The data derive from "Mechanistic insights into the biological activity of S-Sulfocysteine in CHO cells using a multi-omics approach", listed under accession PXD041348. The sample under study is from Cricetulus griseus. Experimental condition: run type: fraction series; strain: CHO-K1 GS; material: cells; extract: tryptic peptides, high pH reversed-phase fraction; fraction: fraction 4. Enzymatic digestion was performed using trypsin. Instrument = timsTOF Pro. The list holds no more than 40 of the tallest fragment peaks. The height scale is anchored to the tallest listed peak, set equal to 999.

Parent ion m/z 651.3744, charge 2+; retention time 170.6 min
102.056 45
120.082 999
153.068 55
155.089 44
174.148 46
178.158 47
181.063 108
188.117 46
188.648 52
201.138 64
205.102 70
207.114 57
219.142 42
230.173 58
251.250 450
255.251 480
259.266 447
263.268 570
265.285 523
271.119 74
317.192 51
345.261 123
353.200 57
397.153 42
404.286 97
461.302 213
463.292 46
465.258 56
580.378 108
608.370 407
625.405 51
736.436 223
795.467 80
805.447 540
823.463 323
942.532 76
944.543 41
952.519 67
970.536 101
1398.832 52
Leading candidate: [TMTpro]-VGFQSFLSL, probability 98%
Modified residues: a TMTpro tag on the N-terminus
Chemical formula: C56[13C]7H97N11[15N]2O16
Monoisotopic mass: 1300.7352 Da
Matched intensity: 45%
Backbone bonds with an ion: 6 of 8
Neutral mass: 1300.734 Da
Specificity: one end was not made by the enzyme
Fragment assignments: 120.082 -> imm. F | 404.286 -> b1 | 461.302 -> b2 | 580.378 -> a3 | 608.370 -> b3 | 736.436 -> b4 | 795.467 -> a5 | 805.447 -> b5-H2O | 823.463 -> b5 | 952.519 -> b6-H2O | 970.536 -> b6